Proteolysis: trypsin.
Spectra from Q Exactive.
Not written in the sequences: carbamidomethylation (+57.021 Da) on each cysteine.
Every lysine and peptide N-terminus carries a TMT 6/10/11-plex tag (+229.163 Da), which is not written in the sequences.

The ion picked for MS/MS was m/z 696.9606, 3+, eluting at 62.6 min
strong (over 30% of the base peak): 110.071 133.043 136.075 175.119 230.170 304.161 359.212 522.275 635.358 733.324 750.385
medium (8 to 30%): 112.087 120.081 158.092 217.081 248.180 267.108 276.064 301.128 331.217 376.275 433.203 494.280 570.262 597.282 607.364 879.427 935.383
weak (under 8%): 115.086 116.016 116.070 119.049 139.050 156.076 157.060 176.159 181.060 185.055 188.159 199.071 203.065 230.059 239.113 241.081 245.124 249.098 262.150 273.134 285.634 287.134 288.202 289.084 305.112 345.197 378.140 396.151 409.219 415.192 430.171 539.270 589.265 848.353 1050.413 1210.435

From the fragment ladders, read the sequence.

In neutral form, the 3+ precursor at m/z 696.9606 has a mass of 2087.860 Da.

The y series is read from the C-terminus and starts from water plus a proton (19.018):
y1 175.119: +156.101 = R
y2 304.161: +129.042 = E
y3 433.203: +129.042 = E
y4 570.262: +137.059 = H
y5 733.324: +163.062 = Y
y6 848.353: +115.029 = D
y7 935.383: +87.030 = S
y8 1050.413: +115.030 = D
y9 1210.435: +160.022 = C(+57.02)
Step from the last y ion to MH+: 878.43 = an unread stretch

Reading the b ions from the N-terminus, with a proton (1.007) as the start:
b1 359.212: +358.205 = E with the terminal +229.16
b2 522.275: +163.063 = Y
b3 635.358: +113.083 = L/I
b4 750.385: +115.027 = a gap consistent with D
b5 879.427: +129.042 = E

That gives EYL<gap 115.027>ECDSDYHEER; these steps do not settle the rest. Read L as L or I.

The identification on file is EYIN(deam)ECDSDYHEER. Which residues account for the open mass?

- N(deam): calculated 115.027, observed 115.027
The whole peptide comes to 2087.858 Da, against 2087.860 measured.

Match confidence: 99%
Fragment ions: 110.071 [imm(H)], 112.087 [imm(R-NH3)], 133.043 [imm(C(cam))], 136.075 [imm(Y)], 158.092 [y1-NH3], 175.119 [y1], 185.055 [int DS-H2O], 203.065 [int DS], 230.170 [intact tag], 239.113 [int HE-CO], 249.098 [int HE-H2O], 267.108 [int HE], 273.134 [int YH-CO], 276.064 [int CD], 285.634 [y4^2], 287.134 [y2-NH3], 301.128 [int YH], 304.161 [y2], 331.217 [a1], 359.212 [b1], 378.140 [int HEE-H2O], 396.151 [int HEE], 415.192 [y3-H2O], 430.171 [int YHE], 433.203 [y3], 494.280 [a2], 522.275 [b2], 570.262 [y4], 607.364 [a3], 635.358 [b3], 733.324 [y5], 750.385 [b4], 848.353 [y6], 879.427 [b5], 935.383 [y7], 1050.413 [y8], 1210.435 [y9]